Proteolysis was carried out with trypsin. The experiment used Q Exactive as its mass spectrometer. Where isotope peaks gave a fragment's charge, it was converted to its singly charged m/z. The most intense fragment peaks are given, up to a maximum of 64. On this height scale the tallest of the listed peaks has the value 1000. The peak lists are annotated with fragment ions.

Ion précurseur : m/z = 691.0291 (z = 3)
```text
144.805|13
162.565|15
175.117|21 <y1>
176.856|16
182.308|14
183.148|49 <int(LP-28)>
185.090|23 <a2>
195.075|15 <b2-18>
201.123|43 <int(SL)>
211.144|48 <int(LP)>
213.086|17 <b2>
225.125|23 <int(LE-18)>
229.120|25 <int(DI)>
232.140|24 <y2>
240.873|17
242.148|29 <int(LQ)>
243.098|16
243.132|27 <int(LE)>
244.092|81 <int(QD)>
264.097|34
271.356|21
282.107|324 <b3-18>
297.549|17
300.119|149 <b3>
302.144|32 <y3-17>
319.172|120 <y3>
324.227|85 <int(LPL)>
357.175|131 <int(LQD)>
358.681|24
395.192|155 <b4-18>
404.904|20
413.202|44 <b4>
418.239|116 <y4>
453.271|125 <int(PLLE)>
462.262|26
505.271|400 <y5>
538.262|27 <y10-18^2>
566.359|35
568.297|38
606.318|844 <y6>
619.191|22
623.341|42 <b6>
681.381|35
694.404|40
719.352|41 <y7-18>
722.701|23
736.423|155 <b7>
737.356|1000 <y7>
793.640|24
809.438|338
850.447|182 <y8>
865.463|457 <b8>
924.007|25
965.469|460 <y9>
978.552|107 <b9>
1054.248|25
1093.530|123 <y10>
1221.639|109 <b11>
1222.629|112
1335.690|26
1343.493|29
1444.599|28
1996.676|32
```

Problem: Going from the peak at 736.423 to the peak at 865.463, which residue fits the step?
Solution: The gap equals 129.040 and corresponds to glutamate (E), which has a residue mass of 129.043.

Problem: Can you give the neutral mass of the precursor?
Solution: 2070.065 Da. Working: subtract the proton mass 1.00728 from the m/z, then multiply by 3.

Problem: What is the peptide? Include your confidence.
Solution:
1. DPSLPLLELQDIMTSVSGR - confident

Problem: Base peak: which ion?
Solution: The peak at m/z 737.356 comes from y7, that is, the last 7 residues (MTSVSGR), charge 1+.